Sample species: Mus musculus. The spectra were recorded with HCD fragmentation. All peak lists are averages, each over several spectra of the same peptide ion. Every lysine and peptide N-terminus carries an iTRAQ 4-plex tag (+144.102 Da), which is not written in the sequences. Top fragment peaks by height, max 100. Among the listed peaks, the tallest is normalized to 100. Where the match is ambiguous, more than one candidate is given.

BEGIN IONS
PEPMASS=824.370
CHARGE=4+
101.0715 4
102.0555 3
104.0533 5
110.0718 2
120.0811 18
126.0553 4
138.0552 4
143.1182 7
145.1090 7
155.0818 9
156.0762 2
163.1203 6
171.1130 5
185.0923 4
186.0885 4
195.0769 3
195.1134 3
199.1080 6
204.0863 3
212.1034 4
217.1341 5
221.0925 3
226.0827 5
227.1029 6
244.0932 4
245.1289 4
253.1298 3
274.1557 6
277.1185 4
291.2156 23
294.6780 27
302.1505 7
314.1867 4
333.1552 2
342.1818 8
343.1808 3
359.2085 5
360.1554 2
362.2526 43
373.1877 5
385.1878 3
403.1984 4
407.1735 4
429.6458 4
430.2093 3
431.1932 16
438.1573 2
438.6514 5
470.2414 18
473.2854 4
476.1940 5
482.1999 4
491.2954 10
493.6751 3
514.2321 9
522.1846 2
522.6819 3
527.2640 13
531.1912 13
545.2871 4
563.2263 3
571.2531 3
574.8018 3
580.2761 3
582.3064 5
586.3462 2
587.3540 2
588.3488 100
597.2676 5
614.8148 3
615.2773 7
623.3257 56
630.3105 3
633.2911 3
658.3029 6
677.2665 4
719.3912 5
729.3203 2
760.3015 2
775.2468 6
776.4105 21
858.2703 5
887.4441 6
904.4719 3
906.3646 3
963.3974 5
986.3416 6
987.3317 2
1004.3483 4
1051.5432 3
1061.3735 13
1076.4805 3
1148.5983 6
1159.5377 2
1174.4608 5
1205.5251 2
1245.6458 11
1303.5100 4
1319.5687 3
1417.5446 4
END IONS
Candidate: M(+15.99)DS(+79.97)SNTQGIENPGFETTPPFQGMPEAK
Match probability: 0.80
Lower-ranked matches: M(+15.99)DSS(+79.97)NTQGIENPGFETTPPFQGMPEAK (confidence 0.20)
Positional isomers that this scan does not fully resolve.
Fragment annotation, assuming the first:
101.0715	imm Q
102.0555	imm E
104.0533	imm M
120.0811	imm F
143.1182	int. GI-CO
145.1090	cleaved tag
155.0818	int. PG
171.1130	int. GI
186.0885	int. QG
195.1134	int. PP
199.1080	int. TP
212.1034	int. NP
217.1341	int. PF-CO
226.0827	int. EN-H2O
227.1029	int. PE
244.0932	int. EN
245.1289	int. PF
277.1185	int. FE
291.2156	y1
294.6780	y4++
302.1505	int. PGF
333.1552	int. FQG
342.1818	int. PPF
343.1808	int. PPF isotope
362.2526	y2
373.1877	int. PFQ
407.1735	b2
430.2093	int. PFQG
431.1932	int. SNTQ
470.2414	int. PPFQ
473.2854	y3-H2O
476.1940	b3-H3PO4
491.2954	y3
527.2640	int. PPFQG
563.2263	b4-H3PO4
574.8018	y9++
588.3488	y4
614.8148	y10-NH3++
623.3257	y10++
633.2911	int. PGFETT
658.3029	int. PPFQGM
677.2665	b5-H3PO4
719.3912	y5
775.2468	b5
776.4105	y6
887.4441	y7-NH3
904.4719	y7
963.3974	b8-H3PO4
986.3416	b7-H2O
987.3317	b7-NH3
1004.3483	b7
1051.5432	y8
1061.3735	b8
1076.4805	b9-H3PO4
1148.5983	y9
1174.4608	b9
1205.5251	b10-H3PO4
1245.6458	y10
1303.5100	b10
1319.5687	b11-H3PO4
1417.5446	b11